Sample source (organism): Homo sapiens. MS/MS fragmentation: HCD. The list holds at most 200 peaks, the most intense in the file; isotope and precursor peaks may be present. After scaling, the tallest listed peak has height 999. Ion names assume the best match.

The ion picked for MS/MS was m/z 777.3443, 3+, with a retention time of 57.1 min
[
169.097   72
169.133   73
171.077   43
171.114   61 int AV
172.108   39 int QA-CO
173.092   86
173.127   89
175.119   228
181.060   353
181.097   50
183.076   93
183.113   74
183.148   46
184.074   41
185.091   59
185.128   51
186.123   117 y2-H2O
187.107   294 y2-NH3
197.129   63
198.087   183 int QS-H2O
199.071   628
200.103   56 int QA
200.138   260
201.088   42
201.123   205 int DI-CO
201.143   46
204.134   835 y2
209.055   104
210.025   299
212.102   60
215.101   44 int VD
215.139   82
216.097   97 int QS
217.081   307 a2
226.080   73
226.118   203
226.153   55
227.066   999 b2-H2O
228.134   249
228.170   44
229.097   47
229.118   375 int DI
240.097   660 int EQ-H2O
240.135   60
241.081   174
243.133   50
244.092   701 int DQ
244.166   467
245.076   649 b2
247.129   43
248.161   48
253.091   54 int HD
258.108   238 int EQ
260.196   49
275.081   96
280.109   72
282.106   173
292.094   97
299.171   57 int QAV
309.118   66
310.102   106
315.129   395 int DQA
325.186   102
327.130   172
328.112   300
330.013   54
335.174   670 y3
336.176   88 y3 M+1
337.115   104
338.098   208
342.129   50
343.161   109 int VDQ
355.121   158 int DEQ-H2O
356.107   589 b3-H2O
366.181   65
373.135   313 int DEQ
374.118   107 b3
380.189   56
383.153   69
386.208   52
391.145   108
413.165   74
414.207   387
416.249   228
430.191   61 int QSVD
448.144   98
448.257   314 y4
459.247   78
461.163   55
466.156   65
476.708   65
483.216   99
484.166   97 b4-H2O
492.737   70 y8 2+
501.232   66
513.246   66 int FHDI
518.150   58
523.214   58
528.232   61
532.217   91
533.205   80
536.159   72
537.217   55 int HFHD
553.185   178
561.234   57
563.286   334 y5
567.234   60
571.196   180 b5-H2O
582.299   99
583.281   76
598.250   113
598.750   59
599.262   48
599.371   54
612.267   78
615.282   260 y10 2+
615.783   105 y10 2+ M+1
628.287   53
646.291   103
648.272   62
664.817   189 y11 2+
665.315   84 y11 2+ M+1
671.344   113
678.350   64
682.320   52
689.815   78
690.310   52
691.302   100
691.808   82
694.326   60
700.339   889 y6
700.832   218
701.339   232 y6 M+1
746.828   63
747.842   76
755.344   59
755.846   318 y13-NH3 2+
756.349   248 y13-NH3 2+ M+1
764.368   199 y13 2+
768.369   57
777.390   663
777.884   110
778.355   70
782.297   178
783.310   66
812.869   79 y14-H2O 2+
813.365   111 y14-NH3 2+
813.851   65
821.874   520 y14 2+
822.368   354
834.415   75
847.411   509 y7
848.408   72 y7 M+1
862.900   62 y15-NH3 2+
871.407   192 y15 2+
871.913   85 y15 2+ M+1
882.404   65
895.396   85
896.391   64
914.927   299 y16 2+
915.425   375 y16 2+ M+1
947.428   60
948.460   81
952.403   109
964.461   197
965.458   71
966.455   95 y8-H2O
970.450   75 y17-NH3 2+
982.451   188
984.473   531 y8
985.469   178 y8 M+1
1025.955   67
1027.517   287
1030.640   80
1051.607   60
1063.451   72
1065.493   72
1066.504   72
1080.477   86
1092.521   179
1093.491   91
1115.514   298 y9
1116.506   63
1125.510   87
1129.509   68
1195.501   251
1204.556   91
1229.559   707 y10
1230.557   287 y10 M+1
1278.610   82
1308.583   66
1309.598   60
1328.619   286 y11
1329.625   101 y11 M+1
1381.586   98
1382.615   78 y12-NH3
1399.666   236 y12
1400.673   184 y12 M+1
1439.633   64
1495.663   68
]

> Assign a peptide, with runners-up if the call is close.
EDEQSVDQAVNMHFHDIMGK
Est. probability: 99%

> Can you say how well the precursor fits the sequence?
By calculation the m/z is 777.3441, which means an error of +0.3 ppm.

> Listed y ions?
y2, y3, y4, y5, y6, y7, y8, y9, y10, y11, y12, y13, y14, y15 and y16.

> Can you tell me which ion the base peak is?
The annotation at m/z 227.066 is b2-H2O, which stands for the first 2 residues (ED), charge 1+ after loss of water.

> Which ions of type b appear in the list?
b2 and b3.